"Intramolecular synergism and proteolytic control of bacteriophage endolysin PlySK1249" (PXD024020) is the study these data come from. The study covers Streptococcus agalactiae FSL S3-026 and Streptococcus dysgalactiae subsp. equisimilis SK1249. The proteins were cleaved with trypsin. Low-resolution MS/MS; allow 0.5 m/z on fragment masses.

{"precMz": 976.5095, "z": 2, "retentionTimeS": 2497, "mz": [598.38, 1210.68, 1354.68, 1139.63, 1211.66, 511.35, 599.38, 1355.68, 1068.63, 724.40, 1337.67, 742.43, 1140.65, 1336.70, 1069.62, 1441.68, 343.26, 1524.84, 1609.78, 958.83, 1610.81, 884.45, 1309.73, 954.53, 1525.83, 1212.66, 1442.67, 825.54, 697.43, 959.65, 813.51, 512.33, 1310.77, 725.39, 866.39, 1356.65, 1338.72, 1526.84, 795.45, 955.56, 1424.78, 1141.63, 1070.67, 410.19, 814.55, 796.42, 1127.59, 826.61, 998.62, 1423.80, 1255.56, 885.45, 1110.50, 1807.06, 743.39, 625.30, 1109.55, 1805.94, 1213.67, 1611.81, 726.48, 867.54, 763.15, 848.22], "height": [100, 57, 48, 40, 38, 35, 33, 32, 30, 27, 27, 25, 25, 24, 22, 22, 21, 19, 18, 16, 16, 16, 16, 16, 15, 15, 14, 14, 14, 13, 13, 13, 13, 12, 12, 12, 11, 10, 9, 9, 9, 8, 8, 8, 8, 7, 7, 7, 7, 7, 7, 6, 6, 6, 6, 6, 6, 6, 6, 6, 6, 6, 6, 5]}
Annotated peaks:
343.26,y3
511.35,y5
598.38,y6
697.43,y7
825.54,y8
954.53,y9
1068.63,y10
1139.63,y11
1210.68,y12
1309.73,y13
1524.84,y15
763.15,y15^2+
848.22,y17^2+
742.43,b7
813.51,b8
884.45,b9
998.62,b10
1127.59,b11
1255.56,b12
1354.68,b13
1441.68,b14
1609.78,b16
410.19,b4-18
625.30,b6-18
724.40,b7-18
795.45,b8-18
866.39,b9-18
1109.55,b11-18
1110.50,b11-17
1336.70,b13-18
1337.67,b13-17
1423.80,b14-18
1424.78,b14-17
512.33,y5 13C
599.38,y6 13C
743.39,b7 13C
814.55,b8 13C
826.61,y8 13C
885.45,b9 13C
955.56,y9 13C
1069.62,y10 13C
1140.65,y11 13C
1211.66,y12 13C
1310.77,y13 13C
1338.72,b13-17 13C
1355.68,b13 13C
1442.67,b14 13C
1525.83,y15 13C
1610.81,b16 13C
Call: EQAVSQVAANEQVSPAPVK
Est. probability: 99%
Alternative assignments: none found
Elemental formula: C83H138N24O30
Theoretical neutral mass: 1951.0011 Da
Intensity explained: 87%
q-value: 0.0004